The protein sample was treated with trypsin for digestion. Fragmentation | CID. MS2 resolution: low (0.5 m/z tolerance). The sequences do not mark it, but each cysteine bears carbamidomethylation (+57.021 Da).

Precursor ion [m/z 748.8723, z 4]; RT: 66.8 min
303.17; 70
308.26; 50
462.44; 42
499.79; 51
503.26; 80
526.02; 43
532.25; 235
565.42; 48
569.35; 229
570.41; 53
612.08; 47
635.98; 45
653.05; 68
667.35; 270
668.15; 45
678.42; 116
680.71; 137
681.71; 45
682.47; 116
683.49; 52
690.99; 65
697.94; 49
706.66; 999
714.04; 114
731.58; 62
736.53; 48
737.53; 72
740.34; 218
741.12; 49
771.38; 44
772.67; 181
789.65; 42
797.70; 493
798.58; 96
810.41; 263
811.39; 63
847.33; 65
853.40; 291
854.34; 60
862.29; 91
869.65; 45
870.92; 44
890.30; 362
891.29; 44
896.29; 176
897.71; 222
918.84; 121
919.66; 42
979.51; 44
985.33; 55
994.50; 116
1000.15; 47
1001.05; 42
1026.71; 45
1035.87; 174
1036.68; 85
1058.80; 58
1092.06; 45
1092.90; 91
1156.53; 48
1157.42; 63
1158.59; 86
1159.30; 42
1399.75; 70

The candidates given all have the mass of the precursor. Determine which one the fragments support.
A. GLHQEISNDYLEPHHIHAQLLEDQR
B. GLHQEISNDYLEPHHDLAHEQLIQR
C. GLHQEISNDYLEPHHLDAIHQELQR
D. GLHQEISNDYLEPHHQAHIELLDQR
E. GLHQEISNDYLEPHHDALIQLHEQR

The answer is GLHQEISNDYLEPHHDALIQLHEQR, option E.

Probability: 99%
Fragment assignments: 797.70 = y13++, 667.35 = y16+++, 810.41 = y6, 532.25 = y13+++, 569.35 = y4, 897.71 = b23+++, 772.67 = y19+++, 1035.87 = b18++, 680.71 = y11++, 918.84 = y15++, 994.50 = b9, 682.47 = y5, 678.42 = b6, 862.29 = y14++, 1036.68 = y8, 1399.75 = b12, 303.17 = y2, 811.39 = y6 isotope, 570.41 = y4 isotope, 683.49 = y5 isotope, 308.26 = b3, 565.42 = b5, 1000.15 = y16++, 1092.06 = b19++, 635.98 = b11++, 462.44 = y7++